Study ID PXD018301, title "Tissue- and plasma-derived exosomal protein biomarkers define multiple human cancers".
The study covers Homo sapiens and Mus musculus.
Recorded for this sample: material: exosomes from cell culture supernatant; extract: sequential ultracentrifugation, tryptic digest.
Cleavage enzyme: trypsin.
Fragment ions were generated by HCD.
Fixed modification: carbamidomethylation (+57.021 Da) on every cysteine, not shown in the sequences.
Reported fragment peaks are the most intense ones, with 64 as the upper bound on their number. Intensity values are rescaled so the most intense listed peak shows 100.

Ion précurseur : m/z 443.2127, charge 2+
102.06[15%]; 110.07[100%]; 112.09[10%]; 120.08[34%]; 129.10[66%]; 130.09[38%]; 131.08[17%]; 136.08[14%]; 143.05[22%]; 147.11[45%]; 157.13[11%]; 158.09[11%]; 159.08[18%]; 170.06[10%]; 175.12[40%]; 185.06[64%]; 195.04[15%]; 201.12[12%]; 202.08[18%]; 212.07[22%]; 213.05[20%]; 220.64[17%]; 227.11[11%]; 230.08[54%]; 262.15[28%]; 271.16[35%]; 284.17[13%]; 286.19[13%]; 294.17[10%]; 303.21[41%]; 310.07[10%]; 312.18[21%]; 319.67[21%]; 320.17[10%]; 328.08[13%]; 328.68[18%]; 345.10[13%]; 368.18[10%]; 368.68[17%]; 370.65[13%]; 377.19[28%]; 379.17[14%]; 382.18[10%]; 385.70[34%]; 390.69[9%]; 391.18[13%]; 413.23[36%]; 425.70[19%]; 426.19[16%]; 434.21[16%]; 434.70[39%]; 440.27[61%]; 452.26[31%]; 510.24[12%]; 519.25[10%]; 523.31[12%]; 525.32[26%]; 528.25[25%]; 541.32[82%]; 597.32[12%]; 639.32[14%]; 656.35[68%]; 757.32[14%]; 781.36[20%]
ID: DNDTHRK
Estimated confidence: 99%
PTMs: none | Chemical formula: C34H56N14O14 | Calculated mass: 884.4100 Da | Mass error: +0.9 ppm | Share of listed intensity explained: 57% | Cleavages seen: 6 of 6 | Observed mass: 884.411 Da | Termini: one end was not made by the enzyme
Peak identities:
m/z 110.07: immonium H
m/z 541.32: y(4)
m/z 656.35: y(5)
m/z 129.10: y(1)-18
m/z 440.27: y(3)
m/z 230.08: b(2)
m/z 147.11: y(1)
m/z 303.21: y(2)
m/z 434.70: precursor-17(2+)
m/z 130.09: y(1)-17
m/z 271.16: y(4)(2+)
m/z 385.70: y(6)(2+)
m/z 377.19: y(6)-17(2+)
m/z 212.07: b(2)-18
m/z 319.67: y(5)-18(2+)
m/z 213.05: b(2)-17
m/z 202.08: a(2)
m/z 328.68: y(5)(2+)
m/z 434.21: precursor-18(2+)
m/z 639.32: y(5)-17
m/z 328.08: b(3)-17
m/z 345.10: b(3)
m/z 286.19: y(2)-17
m/z 510.24: internal DTHR
m/z 523.31: y(4)-18
m/z 294.17: internal HR
m/z 112.09: immonium R-17